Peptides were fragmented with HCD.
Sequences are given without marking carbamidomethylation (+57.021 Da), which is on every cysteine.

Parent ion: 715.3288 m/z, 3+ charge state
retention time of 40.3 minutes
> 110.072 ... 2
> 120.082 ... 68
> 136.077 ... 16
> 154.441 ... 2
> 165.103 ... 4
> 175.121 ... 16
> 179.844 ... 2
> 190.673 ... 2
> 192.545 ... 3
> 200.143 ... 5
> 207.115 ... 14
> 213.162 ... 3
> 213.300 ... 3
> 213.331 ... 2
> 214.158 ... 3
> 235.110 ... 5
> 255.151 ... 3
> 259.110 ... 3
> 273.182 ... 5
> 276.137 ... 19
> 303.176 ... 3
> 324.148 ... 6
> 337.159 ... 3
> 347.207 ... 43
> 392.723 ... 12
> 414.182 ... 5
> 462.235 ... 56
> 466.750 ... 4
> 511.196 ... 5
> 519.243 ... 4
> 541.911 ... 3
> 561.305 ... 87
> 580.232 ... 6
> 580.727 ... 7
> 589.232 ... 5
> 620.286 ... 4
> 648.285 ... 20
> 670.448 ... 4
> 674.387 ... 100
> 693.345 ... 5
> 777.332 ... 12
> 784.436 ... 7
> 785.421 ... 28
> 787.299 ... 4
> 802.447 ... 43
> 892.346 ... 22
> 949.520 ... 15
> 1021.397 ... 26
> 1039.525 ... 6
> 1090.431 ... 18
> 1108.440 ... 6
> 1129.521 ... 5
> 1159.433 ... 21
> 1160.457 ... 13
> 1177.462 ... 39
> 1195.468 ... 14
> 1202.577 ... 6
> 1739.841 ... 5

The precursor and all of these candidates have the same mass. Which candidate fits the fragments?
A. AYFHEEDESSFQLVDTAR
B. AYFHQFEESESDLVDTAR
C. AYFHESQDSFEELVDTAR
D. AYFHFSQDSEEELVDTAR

Answer: A

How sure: 0.99
Interpreted peaks:
110.072	immonium H
120.082	immonium F
136.077	immonium Y
165.103	y3-H2O++
175.121	y1
207.115	a2
213.162	int. LV
235.110	b2
276.137	int. FQ
347.207	y3
392.723	y7-H2O++
414.182	int. FHE
462.235	y4
466.750	y8-NH3++
511.196	b8++
519.243	b4
561.305	y5
589.232	b10-H2O++
620.286	a5
648.285	b5
674.387	y6
777.332	b6
784.436	y7-H2O
785.421	y7-NH3
802.447	y7
892.346	b7
949.520	y8
1021.397	b8
1090.431	b9-H2O
1108.440	b9
1177.462	b10-H2O
1195.468	b10